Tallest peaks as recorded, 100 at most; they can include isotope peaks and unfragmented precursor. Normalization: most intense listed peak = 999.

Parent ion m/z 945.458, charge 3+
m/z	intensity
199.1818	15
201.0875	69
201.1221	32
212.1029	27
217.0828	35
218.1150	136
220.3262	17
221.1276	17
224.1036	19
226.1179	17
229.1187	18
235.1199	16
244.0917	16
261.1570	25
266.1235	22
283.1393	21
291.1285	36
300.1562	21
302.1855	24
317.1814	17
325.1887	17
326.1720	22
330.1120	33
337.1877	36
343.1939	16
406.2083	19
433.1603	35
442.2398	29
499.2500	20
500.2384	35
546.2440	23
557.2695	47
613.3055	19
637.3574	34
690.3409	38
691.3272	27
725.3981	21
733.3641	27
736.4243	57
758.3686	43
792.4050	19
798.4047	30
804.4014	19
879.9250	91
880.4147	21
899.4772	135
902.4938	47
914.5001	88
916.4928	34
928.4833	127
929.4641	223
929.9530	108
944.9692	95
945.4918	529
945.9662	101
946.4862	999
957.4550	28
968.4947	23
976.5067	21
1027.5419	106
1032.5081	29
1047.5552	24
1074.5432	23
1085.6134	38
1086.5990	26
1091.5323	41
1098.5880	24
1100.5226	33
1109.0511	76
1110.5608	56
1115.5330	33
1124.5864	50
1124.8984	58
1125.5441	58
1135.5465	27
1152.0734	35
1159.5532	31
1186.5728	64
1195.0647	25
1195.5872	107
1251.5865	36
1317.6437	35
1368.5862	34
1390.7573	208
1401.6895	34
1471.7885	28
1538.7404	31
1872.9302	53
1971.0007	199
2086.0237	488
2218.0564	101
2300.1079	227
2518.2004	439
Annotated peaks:
mz,ion
218.1150,y2 +AQ
317.1814,y3 +V
1032.5081,y19++
442.2398,b4
557.2695,b5 +D
899.4772,b8 +LTQ
1401.6895,b13
1538.7404,b14 +H
798.4047,b15++ +G
879.9250,b16++ +Y
929.4641,b17++ +V
1971.0007,b18 +L
2086.0237,b19 +D
1109.0511,b20++ +M
1159.5532,b21++ +T
1195.0647,b22++ +A
2518.2004,b23 +E
201.0875,y2-NH3
300.1562,y3-NH3
499.2500,y5-H2O
500.2384,y5-NH3
968.4947,b9-H2O
1100.5226,b20-NH3++
2300.1079,b21-H2O
1186.5728,b22-NH3++
201.1221,int. SI
229.1187,int. DL
Sequence: RAVDDLTQSTNSIHGYVLDMTAEVAQ
Confidence: confident
Chemical formula: C119H192N34O44S | Theoretical neutral mass: 2833.3552 Da | Protein: Fibrinogen beta chain (fgb, Q6NYE1) | Taxon: Danio rerio | Residues whose order the peaks leave open: R1-D4, L6-T7, S9-I13, A25-Q26

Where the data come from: The sample is from Danio rerio. Sample details: material: regenerating mandible tissue. Digested with trypsin. The experiment used Q Exactive HF as its mass spectrometer. Fragment m/z values are singly charged equivalents where a charge could be assigned, and as recorded otherwise.